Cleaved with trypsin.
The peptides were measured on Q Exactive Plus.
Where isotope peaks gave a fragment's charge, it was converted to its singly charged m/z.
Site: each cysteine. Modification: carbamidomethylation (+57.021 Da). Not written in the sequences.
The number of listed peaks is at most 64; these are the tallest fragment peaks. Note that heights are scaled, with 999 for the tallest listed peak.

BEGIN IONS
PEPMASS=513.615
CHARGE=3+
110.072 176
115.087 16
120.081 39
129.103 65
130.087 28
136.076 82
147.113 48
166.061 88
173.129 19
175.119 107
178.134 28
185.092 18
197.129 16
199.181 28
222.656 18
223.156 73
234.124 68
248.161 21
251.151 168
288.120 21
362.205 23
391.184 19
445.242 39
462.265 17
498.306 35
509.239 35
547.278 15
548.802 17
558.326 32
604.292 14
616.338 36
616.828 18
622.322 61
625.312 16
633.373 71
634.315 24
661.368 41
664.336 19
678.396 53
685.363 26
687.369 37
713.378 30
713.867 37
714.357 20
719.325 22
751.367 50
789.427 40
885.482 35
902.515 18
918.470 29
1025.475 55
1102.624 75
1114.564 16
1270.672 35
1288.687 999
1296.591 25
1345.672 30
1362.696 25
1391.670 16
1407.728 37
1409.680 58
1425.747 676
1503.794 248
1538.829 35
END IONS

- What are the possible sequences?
  - LHGETVSLEELRR (99%)

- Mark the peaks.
  110.072 (immonium H); 175.119 (y1); 222.656 (y3(2+)); 223.156 (a2); 251.151 (b2); 288.120 (internal GET); 616.338 (y10(2+)); 685.363 (y5-17); 713.378 (y12(2+)); 885.482 (y7-17); 902.515 (y7); 1102.624 (y9); 1270.672 (y11-18); 1288.687 (y11); 1407.728 (y12-18); 1425.747 (y12); 1538.829 (parent)

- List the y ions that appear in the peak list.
  y1, y3, y7, y9, y10, y11 and y12.

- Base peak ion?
  For m/z 1288.687, the assignment is y11: the last 11 residues (GETVSLEELRR), charge 1+.

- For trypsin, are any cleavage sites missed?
  Cleavage was missed after R12, for a total of 1.

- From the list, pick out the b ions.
  b2.